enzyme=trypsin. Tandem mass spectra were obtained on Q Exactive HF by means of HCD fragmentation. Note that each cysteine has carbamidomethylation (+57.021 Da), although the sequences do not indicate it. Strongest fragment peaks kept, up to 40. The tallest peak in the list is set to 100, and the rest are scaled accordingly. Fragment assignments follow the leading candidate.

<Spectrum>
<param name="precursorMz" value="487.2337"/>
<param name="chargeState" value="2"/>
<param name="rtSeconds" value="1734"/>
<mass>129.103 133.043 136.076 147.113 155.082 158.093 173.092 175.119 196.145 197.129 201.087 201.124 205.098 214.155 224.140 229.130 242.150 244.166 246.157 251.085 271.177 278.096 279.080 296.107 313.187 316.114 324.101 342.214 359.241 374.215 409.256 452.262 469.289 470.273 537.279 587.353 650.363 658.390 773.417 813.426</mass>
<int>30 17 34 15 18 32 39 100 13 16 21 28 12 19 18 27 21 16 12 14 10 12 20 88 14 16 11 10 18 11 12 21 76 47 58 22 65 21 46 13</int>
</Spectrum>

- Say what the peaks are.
  - 175.119: y1 +R
- 246.157: y2 +A
- 374.215: y3 +Q
- 537.279: y4 +Y
- 650.363: y5 +I
- 813.426: y6 +Y
- 324.101: b2 +CY
- 158.093: y1-NH3
- 229.130: y2-NH3
- 133.043: a1
- 296.107: a2
- 136.076: imm(Y)

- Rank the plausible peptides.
  * CYIYQAR (0.98)

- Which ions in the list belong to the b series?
  b2.

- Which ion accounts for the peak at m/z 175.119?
  Peak at m/z 175.119, assigned y1: the last residue (R), charge 1+.

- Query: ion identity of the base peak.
  The peak at m/z 175.119 comes from y1, that is, the last residue (R), charge 1+.